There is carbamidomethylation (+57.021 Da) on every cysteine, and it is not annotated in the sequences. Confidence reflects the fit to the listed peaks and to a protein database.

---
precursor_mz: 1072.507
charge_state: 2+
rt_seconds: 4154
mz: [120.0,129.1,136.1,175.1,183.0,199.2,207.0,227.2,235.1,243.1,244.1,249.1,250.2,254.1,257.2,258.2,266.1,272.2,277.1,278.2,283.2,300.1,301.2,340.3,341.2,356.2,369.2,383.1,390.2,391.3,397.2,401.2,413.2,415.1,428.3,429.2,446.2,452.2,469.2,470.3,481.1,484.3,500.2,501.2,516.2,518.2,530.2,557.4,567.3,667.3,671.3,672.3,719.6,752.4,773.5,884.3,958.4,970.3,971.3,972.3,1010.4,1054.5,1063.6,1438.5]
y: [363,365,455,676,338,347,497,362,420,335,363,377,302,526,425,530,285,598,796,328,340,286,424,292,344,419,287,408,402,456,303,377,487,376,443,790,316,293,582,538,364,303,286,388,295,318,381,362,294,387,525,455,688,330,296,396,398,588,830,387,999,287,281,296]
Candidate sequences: {"GLTMSSEPPAYPFVADYNGK": "fairly high"}
Modifications: none; Calculated mass: 2142.9932 Da; Bonds covered: 7 of 19; Neutral mass: 2142.999 Da
Matched peaks: {"120.0": "imm F", "129.1": "y1-H2O", "136.1": "imm Y", "244.1": "a3", "254.1": "b3-H2O", "272.2": "b3", "300.1": "y3-H2O", "481.1": "y4", "667.3": "y6", "671.3": "y12^2", "971.3": "b10", "972.3": "b10 M+1", "1010.4": "y9", "1063.6": "precursor-H2O^2", "1438.5": "y13"}

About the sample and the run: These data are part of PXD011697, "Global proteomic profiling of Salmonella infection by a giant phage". This sample is of Salmonella phage SPN3US origin. The sample: material: cells; medium: M9CA medium with glucose. Proteins were cut into peptides with trypsin. Mass spectrometer: Orbitrap Fusion Lumos. Expect fragment mass errors of up to 0.5 m/z.